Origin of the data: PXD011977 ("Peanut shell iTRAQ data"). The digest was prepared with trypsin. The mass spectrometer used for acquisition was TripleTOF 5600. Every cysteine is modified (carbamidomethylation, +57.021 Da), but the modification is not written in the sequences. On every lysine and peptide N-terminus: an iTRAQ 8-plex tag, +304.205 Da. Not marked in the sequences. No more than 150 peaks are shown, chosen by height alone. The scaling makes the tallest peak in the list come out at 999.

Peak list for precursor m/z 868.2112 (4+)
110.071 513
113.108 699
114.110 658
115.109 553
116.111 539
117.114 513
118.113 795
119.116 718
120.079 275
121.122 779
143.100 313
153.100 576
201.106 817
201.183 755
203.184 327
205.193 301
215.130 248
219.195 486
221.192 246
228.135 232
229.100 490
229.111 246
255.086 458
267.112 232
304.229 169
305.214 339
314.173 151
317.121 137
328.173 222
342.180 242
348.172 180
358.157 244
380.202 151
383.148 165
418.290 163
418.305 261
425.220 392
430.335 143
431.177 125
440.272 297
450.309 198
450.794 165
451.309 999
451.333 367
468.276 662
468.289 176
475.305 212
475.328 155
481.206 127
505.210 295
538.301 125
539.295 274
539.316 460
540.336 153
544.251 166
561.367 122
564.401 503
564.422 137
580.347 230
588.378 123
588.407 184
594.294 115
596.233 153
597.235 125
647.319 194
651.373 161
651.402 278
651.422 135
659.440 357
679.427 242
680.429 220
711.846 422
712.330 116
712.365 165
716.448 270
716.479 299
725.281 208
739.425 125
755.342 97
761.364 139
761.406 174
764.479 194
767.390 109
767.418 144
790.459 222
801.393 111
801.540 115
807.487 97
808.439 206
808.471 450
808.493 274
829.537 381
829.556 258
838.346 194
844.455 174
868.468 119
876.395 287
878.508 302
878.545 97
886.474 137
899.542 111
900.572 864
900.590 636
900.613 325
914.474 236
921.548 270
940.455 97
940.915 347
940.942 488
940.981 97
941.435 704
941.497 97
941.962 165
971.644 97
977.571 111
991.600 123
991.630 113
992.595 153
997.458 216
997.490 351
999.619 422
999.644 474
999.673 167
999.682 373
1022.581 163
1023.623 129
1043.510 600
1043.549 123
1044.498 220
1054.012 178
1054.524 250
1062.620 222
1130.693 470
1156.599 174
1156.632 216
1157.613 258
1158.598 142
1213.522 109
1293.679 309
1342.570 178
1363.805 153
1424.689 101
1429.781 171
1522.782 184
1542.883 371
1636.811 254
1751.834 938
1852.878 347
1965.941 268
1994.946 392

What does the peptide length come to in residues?
Residue count: 24.

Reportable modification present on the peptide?
No modifications to list.

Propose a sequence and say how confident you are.
YAPMFEIHEVDDELLPMLTLEDLK
Confidence in the match: 0.99

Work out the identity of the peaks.
y2 564.40, y3 679.43, y4 808.47, y5 921.55, y9 1363.81, y17^2 1157.61, b1 468.28, b2 539.32, b4 767.42, b5 914.47, b6 1043.51, b7 1156.60, b8 1293.68, b9^2 711.85, b11 1636.81, b12 1751.83, b13^2 940.94, b14^2 997.49, b15^2 1054.01, y4-H2O 790.46, a5 886.47, internal HEVD 481.21, internal PMFE 505.21, imm. H 110.07, tag ion 305.21, reporter ion 113.11, reporter ion 114.11, reporter ion 115.11, reporter ion 116.11, reporter ion 117.11, reporter ion 118.11, reporter ion 119.12, reporter ion 121.12, b13^2 iso1 941.44
Probable co-eluting peptide: IGLAGLAVMGQNLALNIAEK [z=3] - y3 651.40, b4 659.44, y4 764.48, b8 999.64, b9 1130.69